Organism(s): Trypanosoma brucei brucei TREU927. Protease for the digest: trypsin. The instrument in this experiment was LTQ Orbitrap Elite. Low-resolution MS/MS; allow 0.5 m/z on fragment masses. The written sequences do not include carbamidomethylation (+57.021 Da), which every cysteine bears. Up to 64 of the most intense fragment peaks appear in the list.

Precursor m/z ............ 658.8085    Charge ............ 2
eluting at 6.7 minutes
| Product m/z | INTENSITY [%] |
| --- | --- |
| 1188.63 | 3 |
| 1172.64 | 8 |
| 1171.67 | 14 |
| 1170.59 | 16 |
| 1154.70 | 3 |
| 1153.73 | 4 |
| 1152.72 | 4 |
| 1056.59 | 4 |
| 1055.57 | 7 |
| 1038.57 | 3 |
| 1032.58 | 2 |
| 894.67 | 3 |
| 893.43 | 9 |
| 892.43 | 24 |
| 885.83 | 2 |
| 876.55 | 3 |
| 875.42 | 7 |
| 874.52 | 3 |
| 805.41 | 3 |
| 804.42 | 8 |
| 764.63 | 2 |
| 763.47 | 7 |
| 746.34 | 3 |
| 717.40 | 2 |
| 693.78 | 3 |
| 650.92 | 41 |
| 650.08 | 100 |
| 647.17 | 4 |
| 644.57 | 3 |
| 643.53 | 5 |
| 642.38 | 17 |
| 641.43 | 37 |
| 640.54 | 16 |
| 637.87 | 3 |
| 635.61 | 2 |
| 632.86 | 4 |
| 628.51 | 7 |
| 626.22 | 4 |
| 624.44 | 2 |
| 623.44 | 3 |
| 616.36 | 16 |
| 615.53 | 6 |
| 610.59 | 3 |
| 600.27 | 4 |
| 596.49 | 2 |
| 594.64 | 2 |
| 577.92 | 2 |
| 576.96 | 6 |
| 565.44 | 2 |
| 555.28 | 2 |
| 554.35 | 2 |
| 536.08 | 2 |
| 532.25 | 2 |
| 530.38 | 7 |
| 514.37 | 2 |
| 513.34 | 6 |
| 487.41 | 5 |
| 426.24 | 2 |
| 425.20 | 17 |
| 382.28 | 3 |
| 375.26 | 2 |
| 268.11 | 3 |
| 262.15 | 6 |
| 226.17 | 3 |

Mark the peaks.
y2+ (262.15), y3+ (425.20), y4+ (554.35), y5+ (717.40), y6+ (804.42), y8+ (1032.58), y9+ (1188.63), b4+ (513.34), b6+ (763.47), b7+ (892.43), b8+ (1055.57), b9+ (1170.59), b2-NH3+ (268.11), b6-NH3+ (746.34), b7-H2O+ (874.52), b7-NH3+ (875.42), b8-NH3+ (1038.57), p-H2O++ (650.08), y3+ isotope (426.24), b4+ isotope (514.37), b6+ isotope (764.63), y6+ isotope (805.41), b7-NH3+ isotope (876.55), b7+ isotope (893.43), b8+ isotope (1056.59), b9+ isotope (1171.67)

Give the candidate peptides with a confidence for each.
QRVESYEYDK
P(correct): 0.99

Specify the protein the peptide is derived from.
Electron transfer protein, putative (Tb08.28L1.450, Q57YX5), residues 42 to 51.

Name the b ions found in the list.
b4, b6, b7, b8 and b9.

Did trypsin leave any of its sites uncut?
Missed after R2; count 1.

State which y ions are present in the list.
y2, y3, y4, y5, y6, y8 and y9.